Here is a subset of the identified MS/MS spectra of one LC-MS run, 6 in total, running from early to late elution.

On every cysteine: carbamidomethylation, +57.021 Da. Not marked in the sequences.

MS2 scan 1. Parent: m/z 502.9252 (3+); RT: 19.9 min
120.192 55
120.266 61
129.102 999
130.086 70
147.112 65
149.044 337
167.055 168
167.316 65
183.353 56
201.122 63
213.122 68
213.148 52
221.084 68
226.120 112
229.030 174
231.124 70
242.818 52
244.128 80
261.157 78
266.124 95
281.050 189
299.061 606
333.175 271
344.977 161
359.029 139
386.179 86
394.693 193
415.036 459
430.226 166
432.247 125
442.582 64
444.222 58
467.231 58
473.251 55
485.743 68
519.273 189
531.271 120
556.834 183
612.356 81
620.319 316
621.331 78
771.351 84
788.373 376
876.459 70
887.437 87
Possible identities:
* KKETEGDVTSVKDA (0.90)
Elemental formula: C62H107N17O26
Share of listed intensity explained: 45%
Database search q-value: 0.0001
Source protein: T-complex protein 1 subunit theta (CCT8, P50990)
Species: Homo sapiens
Measured neutral mass: 1505.754 Da
Residues the ladder does not order: E3-D7, K12-A14
Marked peaks: 129.102 is b2(2+) | 788.373 is b7 | 620.319 is y6 | 333.175 is y3 | 394.693 is b7(2+) | 519.273 is y5 | 430.226 is internal-SVKD | 432.247 is y4 | 887.437 is b8 | 386.179 is b7-NH3(2+) | 771.351 is b7-NH3 | 244.128 is internal-KD | 485.743 is b9-H2O(2+) | 201.122 is internal-VT | 444.222 is b8(2+)

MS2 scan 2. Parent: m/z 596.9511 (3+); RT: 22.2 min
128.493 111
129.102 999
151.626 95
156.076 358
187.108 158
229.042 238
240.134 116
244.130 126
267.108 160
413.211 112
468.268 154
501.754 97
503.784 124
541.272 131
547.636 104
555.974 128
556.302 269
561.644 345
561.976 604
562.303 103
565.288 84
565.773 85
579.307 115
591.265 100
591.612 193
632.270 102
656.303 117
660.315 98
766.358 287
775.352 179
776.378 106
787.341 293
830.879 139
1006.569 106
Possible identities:
* KESESVDKVMDQKEH (0.99)
Elemental formula: C73H121N21O29S
Share of listed intensity explained: 32%
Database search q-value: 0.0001
Source protein: Heterogeneous nuclear ribonucleoprotein D0 (HNRNPD, Q14103)
Species: Homo sapiens
Measured neutral mass: 1787.831 Da
Residues the ladder does not order: S3-V6, K8-V9, K13-E14
Marked peaks: 156.076 is y1 | 787.341 is y6 | 766.358 is y13(2+) | 775.352 is b7 | 267.108 is y2-H2O | 830.879 is y14(2+) | 541.272 is y4 | 656.303 is y5 | 240.134 is b2-H2O | 413.211 is y3 | 660.315 is b6 | 501.754 is b9(2+)

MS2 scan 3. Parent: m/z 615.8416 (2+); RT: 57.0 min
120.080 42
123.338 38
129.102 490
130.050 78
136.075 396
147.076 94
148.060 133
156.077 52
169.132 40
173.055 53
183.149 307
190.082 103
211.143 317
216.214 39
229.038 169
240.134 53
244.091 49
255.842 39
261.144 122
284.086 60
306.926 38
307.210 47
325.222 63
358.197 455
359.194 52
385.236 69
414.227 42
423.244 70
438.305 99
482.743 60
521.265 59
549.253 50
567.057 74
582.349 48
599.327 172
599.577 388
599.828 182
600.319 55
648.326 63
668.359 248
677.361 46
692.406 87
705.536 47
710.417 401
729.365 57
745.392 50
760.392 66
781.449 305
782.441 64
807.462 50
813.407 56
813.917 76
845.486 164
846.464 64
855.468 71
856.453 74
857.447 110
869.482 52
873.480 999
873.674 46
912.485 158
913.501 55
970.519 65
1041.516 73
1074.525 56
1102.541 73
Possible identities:
* KPVIGSQYPLE (0.99)
Elemental formula: C57H91N13O17
Share of listed intensity explained: 39%
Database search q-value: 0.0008
Source protein: Quinone oxidoreductase (CRYZ, Q08257)
Species: Homo sapiens
Measured neutral mass: 1229.669 Da
Residues the ladder does not order: K1-V3, G5-Q7
Marked peaks: 873.480 is b8 | 358.197 is y3 | 710.417 is b7 | 136.075 is Imm-Y | 845.486 is a8 | 148.060 is y1 | 261.144 is y2 | 438.305 is b4 | 692.406 is b7-H2O | 130.050 is y1-H2O | 856.453 is b8-NH3 | 855.468 is b8-H2O | 325.222 is b3 | 521.265 is y4 | 307.210 is b3-H2O

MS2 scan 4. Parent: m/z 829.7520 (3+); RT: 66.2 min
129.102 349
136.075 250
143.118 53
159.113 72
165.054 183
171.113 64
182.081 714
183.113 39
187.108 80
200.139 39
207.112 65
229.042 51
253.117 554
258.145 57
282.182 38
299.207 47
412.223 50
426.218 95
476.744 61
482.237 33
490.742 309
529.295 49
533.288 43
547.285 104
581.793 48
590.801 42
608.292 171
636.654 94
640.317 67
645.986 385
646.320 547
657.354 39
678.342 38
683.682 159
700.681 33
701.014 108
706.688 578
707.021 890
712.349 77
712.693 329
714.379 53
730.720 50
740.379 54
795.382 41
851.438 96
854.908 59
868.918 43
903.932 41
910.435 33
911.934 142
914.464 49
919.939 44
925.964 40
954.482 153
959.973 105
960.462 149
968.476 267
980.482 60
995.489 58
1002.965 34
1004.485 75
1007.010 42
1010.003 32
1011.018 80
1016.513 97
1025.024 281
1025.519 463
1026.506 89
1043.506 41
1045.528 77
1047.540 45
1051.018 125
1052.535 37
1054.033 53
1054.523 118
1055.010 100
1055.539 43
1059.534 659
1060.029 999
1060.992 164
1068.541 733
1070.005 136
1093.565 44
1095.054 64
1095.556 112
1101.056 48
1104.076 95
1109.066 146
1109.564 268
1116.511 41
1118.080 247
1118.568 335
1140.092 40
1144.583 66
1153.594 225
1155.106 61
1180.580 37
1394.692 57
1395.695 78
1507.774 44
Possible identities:
* KAVTEQGHELSNEERNLLSVAY (0.99)
Elemental formula: C106H171N31O38
Share of listed intensity explained: 53%
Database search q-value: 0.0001
Source protein: 14-3-3 protein beta/alpha (YWHAB, P31946)
Species: Homo sapiens
Measured neutral mass: 2486.234 Da
Residues the ladder does not order: K1-A2, T4-E5, N12-E13, E14-R15
Marked peaks: 1060.029 is b19-NH3(2+) | 1068.541 is b19(2+) | 182.081 is y1 | 1059.534 is b19-H2O(2+) | 253.117 is y2 | 1025.519 is b18(2+) M+1 | 490.742 is b9(2+) | 1025.024 is b18(2+) | 1109.564 is b20-NH3(2+) | 968.476 is b17(2+) | 136.075 is Imm-Y | 1118.080 is b20(2+) | 1153.594 is b21(2+) | 1109.066 is b20-H2O(2+) | 911.934 is b16(2+) | 959.973 is b17-NH3(2+) | 547.285 is b10(2+) | 1016.513 is b18-NH3(2+) | 851.438 is b8 | 426.218 is b8(2+) | 187.108 is internal-SV | 1395.695 is y12 M+1 | 712.349 is b13(2+) | 159.113 is internal-SV-CO | 171.113 is internal-AV | 980.482 is b9 | 854.908 is b15(2+) | 1394.692 is y12 | 258.145 is internal-SVA | 714.379 is b7 | 143.118 is internal-AV-CO | 529.295 is b5 | 581.793 is b11-H2O(2+) | 299.207 is b3 | 1047.540 is y9-NH3 | 1093.565 is b10 | 1507.774 is y13 | 590.801 is b11(2+) | 200.139 is b2 | 183.113 is b2-NH3 | 657.354 is b6 | 282.182 is b3-NH3 | 1180.580 is b11 | 482.237 is b9-NH3(2+)

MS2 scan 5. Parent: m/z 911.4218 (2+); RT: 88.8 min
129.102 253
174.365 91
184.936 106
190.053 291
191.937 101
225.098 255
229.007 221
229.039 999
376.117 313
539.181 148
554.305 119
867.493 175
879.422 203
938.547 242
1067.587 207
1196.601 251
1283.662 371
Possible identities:
* [Acetyl]-M[Oxidation]EGYSEEASLLRHLE (0.99)
Elemental formula: C77H120N20O29S
Share of listed intensity explained: 44%
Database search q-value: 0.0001
Source protein: Synaptopodin (SYNPO, Q8N3V7)
Species: Homo sapiens
Measured neutral mass: 1820.829 Da
Residues the ladder does not order: E2-G3, S5-E6, A8-L11, R12-E15
Marked peaks: 1283.662 is y11 | 376.117 is b3 | 190.053 is b1 | 938.547 is y8 | 1067.587 is y9 | 879.422 is p-CH4SO(2+) | 539.181 is b4 | 554.305 is y4

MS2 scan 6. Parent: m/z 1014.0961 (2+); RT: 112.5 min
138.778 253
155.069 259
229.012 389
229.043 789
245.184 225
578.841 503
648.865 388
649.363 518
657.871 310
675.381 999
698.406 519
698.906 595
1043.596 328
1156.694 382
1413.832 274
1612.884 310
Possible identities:
* [Acetyl]-SRYLLPLSALGTVAGAAVLL (0.90)
Elemental formula: C94H159N23O26
Share of listed intensity explained: 76%
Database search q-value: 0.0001
Source protein: Retinol dehydrogenase 13 (RDH13, Q8NBN7)
Species: Homo sapiens
Measured neutral mass: 2026.178 Da
Residues the ladder does not order: S1-L5, P6-A9, G11-T12, A14-A16, A17-V18
Marked peaks: 675.381 is b5 | 698.906 is b13-NH3(2+) | 698.406 is b13-H2O(2+) | 649.363 is b12-NH3(2+) | 578.841 is b10(2+) | 648.865 is b12-H2O(2+) | 1156.694 is b10 | 1043.596 is b9 | 1612.884 is b16 | 657.871 is b12(2+) | 1413.832 is b13 | 245.184 is y2

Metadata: The sample derives from Homo sapiens. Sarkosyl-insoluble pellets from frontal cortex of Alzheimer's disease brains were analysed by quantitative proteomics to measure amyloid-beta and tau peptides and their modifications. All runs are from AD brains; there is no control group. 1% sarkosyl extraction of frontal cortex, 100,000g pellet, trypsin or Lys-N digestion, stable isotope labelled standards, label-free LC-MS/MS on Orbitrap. The sample: material: frontal cortex; clinical group: Alzheimer's disease. Proteins were proteolysed with Lys-N. Instrument: Orbitrap Eclipse; fragmentation: HCD.